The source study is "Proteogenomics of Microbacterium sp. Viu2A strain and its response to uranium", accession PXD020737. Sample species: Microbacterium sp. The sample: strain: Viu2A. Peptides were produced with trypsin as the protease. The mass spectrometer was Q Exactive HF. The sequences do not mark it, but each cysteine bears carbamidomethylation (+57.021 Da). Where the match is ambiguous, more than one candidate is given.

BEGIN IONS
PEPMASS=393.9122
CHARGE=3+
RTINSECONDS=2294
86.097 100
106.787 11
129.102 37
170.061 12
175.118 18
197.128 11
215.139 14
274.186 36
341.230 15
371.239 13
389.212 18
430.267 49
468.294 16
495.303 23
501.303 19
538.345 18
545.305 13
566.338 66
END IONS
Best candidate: RLAPGAIAPSVK, 0.90
Calculated monoisotopic mass: 1178.7135 Da | Precursor mass error: +1.0 ppm | Measured neutral mass: 1178.715 Da | Residues whose order the peaks leave open: R1-A3, P4-G5, P9-K12
Fragment matches: 430.267 = y4; 501.303 = y5; 341.230 = b3; 495.303 = b5; 566.338 = b6; 129.102 = y1-18; 538.345 = a6; 86.097 = Imm-L/I